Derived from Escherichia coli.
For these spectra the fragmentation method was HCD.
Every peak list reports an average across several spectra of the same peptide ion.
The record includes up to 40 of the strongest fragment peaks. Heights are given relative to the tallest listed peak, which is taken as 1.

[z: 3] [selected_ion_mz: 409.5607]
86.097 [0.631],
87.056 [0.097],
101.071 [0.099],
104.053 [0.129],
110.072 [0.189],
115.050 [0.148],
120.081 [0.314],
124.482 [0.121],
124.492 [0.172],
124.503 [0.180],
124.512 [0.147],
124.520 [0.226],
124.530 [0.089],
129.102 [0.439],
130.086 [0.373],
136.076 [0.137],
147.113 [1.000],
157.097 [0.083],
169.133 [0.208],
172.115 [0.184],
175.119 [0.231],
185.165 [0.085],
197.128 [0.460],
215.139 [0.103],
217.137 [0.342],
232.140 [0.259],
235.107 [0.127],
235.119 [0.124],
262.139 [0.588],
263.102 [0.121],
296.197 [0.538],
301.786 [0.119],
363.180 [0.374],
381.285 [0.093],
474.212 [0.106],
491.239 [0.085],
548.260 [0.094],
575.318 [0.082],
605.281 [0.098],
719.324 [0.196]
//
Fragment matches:
  86.097 imm. L/I
  296.197 b3
  197.128 b2
  363.180 y3
  232.140 y2
  175.119 y1
  169.133 a2
  719.324 y8
  104.053 imm. M
  474.212 y4-NH3
  101.071 imm. Q
  605.281 y6
  548.260 y5
  491.239 y4
Possible sequences:
1. PVVIVGGGGQMGR | 99%
Intensity explained: 38% | Bonds covered: 9 of 12 | Protein match: T-protein (tyrA, P07023) | Location: 100-112